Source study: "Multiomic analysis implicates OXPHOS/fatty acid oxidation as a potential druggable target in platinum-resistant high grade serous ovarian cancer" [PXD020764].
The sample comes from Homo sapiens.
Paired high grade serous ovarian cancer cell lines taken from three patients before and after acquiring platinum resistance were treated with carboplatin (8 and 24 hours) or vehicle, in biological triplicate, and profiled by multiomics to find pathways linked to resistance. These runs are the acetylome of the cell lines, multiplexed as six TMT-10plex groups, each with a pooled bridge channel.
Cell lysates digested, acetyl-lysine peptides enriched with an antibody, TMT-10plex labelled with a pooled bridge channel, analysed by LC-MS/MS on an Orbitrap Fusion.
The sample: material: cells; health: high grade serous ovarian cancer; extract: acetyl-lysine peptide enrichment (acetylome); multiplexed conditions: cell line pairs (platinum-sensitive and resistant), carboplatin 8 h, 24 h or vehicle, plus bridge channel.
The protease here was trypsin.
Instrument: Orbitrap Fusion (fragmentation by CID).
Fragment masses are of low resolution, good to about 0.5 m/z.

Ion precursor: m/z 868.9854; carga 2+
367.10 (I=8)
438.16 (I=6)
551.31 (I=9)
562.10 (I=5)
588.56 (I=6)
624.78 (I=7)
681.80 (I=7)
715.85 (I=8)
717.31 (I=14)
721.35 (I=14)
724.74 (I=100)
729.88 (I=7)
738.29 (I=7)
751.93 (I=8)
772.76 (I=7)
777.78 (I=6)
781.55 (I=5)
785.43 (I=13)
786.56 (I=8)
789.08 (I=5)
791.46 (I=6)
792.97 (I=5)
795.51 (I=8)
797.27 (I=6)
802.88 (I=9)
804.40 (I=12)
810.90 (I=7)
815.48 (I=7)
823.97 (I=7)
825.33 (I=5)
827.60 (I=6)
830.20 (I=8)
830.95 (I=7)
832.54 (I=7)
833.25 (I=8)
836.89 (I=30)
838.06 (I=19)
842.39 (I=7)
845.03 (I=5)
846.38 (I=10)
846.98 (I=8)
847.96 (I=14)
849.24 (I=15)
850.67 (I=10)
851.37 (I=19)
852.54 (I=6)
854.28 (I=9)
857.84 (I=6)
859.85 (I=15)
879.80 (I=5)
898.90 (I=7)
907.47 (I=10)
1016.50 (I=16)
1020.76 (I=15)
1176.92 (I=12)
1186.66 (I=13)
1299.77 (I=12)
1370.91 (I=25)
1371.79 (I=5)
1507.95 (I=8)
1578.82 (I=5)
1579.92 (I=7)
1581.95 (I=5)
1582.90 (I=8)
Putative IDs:
1. [TMT6plex]-HALK[Acetyl]WIRPQTSE (0.99)
Formula: C76[13C]4H126N21[15N]O21; Bonds covered: 8 of 11; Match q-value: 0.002; From protein: Zinc finger CCCH domain-containing protein 14 (ZC3H14, Q6PJT7)
Labelled peaks: 367.10 -> b1 | 438.16 -> b2 | 551.31 -> b3 | 717.31 -> y6 | 721.35 -> b4 | 795.51 -> b11²⁺ | 859.85 -> parent-H2O²⁺ | 907.47 -> b5 | 1016.50 -> y8 | 1020.76 -> b6 | 1176.92 -> b7 | 1186.66 -> y9 | 1299.77 -> y10 | 1370.91 -> y11 | 1371.79 -> y11 M+1